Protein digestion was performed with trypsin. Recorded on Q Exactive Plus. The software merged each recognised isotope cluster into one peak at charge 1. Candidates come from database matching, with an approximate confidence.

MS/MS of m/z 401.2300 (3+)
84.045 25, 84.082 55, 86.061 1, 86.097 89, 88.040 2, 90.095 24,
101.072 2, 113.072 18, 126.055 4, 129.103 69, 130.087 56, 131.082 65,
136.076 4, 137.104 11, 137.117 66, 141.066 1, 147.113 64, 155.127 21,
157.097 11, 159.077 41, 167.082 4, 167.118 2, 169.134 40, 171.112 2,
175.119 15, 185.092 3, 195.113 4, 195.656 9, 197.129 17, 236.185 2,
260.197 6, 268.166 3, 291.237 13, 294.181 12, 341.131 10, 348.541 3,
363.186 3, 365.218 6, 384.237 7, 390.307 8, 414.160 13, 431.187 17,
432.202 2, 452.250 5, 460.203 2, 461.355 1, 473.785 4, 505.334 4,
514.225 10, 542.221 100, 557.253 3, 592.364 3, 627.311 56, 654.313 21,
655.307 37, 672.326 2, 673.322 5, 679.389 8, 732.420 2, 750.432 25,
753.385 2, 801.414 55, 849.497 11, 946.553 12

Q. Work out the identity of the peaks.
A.
- 155.13: y1 +K(+8.01)
- 291.24: y2 +K(+8.01)
- 390.31: y3 +V
- 195.66: y3++
- 505.33: y4 +D
- 592.36: y5 +S
- 679.39: y6 +S
- 750.43: y7 +A
- 849.50: y8 +V
- 946.55: y9 +P
- 473.79: y9++
- 348.54: y10+++ +P
- 159.08: b2 +AS
- 452.25: b5 +PPV
- 137.12: y1-H2O
- 732.42: y7-H2O
- 141.07: b2-H2O
- 131.08: a2
- 88.04: immonium D

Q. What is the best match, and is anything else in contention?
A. ASPPVASSDVK(+8.01)K(+8.01) (0.99)